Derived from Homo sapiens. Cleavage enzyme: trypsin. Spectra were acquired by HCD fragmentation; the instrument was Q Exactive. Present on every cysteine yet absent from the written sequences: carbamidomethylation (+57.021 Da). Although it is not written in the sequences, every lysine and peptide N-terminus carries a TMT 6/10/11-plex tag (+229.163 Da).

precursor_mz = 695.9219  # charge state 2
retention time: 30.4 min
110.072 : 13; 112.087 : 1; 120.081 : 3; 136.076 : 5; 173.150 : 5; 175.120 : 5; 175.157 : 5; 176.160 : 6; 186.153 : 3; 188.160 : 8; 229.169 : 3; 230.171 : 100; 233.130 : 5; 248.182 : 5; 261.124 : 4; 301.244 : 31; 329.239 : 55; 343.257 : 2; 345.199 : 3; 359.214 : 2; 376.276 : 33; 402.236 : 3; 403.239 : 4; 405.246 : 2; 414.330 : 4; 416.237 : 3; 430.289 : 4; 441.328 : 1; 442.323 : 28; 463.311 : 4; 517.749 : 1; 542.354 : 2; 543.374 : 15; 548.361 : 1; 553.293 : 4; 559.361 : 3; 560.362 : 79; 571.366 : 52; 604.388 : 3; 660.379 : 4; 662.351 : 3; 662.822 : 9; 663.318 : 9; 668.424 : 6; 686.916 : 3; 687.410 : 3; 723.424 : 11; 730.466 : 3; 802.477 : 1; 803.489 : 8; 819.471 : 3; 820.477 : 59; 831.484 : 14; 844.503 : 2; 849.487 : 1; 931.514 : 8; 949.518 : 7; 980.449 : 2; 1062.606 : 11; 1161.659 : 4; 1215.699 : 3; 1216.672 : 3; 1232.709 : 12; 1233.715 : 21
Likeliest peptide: VLEPYPSK
Confidence: secure
Formula: C60[13C]8H109N11[15N]2O17
Monoisotopic mass: 1389.8273 Da
Precursor error: +1.4 ppm
Cleavages seen: 7 of 7
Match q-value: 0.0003
Protein: Leucine--tRNA ligase, cytoplasmic (LARS1, Q9P2J5)
Residues: 271-278
Neutral mass: 1389.829 Da
Interpreted peaks:
376.276,y_1+
463.311,y_2+
560.362,y_3+
723.424,y_4+
820.477,y_5+
949.518,y_6+
1062.606,y_7+
329.239,b_1+
442.323,b_2+
571.366,b_3+
668.424,b_4+
831.484,b_5+
542.354,y_3-H2O+
931.514,y_6-H2O+
301.244,a_1+
414.330,a_2+
543.374,a_3+
803.489,a_5+
686.916,parent-H2O++
687.410,parent-NH3++
233.130,PY-CO internal
261.124,PY internal
136.076,imm Y
230.171,intact tag